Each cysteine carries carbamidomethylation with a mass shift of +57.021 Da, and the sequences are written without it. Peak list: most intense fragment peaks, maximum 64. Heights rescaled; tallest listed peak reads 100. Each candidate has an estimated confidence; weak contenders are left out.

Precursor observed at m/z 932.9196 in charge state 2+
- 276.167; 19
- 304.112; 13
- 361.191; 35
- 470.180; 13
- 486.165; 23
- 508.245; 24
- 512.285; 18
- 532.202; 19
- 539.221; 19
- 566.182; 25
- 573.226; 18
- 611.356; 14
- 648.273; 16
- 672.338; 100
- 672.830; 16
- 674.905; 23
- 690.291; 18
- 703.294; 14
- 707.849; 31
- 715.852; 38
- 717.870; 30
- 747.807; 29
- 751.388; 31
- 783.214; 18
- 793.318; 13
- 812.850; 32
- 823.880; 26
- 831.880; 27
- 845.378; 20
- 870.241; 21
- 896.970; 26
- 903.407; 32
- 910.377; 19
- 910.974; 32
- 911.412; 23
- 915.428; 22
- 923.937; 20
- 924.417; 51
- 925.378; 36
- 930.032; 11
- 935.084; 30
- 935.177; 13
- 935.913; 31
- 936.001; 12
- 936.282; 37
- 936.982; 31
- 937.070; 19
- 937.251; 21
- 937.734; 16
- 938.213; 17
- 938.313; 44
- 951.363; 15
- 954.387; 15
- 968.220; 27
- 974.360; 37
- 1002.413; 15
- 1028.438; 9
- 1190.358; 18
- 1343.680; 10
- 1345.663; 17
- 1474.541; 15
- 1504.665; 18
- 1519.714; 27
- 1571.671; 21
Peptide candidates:
#1 MSTDSPPTHGQDVHVTR (0.90)
Elemental formula: C76H121N25O28S
Theoretical neutral mass: 1863.8534 Da
Mass error: -15.4 ppm
Matched intensity: 18%
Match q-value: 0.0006
Neutral mass: 1863.825 Da
Assigned peaks: 276.167 -> y2 +TR | 512.285 -> y4 +HV | 611.356 -> y5 +V | 672.338 -> y12^2+ | 715.852 -> y13^2+ +S | 954.387 -> b9 | 1571.671 -> b15-H2O | 924.417 -> p-NH3^2+

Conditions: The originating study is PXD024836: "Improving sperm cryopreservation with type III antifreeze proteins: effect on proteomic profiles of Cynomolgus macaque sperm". The sample: organism: Macaca fascicularis; material: sperm. The enzyme used for digestion was trypsin. The experiment used timsTOF Pro as its mass spectrometer.